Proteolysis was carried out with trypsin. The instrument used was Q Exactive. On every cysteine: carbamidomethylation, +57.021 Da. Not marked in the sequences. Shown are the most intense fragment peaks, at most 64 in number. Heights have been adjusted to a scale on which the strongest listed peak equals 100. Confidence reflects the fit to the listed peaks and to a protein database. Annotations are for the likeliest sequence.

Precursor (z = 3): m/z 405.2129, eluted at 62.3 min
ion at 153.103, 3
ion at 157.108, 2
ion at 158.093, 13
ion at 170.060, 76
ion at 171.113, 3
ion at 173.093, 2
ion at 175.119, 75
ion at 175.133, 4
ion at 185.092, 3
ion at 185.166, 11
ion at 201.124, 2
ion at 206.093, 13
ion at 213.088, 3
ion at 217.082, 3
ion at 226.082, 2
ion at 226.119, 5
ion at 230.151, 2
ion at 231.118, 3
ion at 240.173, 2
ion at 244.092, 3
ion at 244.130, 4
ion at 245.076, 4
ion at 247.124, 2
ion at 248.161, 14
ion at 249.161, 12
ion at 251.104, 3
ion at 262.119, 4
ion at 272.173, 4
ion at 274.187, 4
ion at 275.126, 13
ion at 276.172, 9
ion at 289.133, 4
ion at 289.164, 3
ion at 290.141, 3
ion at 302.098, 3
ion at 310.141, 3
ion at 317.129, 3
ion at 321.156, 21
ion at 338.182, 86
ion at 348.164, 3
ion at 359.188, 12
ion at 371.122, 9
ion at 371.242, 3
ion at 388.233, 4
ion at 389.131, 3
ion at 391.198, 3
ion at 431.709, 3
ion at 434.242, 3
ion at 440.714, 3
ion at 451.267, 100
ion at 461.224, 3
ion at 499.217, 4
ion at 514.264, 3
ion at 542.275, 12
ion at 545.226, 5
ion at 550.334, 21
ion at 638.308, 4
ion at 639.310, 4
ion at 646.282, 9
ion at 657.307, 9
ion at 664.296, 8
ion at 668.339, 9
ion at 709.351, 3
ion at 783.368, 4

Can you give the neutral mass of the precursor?
By the relation M = (m/z − 1.00728) × 3, M is 1212.617 Da.

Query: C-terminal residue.
R = arginine.

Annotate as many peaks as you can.
y1 +R at 175.119, y2 +Y at 338.182, y3 +I at 451.267, y4 +V at 550.334, b2 +FK at 276.172, b3 +D at 391.198, b5^2 +EG at 289.133, b6 +S at 664.296, y1-H2O at 157.108, y1-NH3 at 158.093, y2-NH3 at 321.156, y3-NH3 at 434.242, y8-NH3^2 at 461.224, b6-H2O at 646.282, int DE-CO at 217.082, int KD at 244.130, int DE at 245.076, int DEG at 302.098, int DEGS at 389.131

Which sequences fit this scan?
FKDEGSVIYR - 99%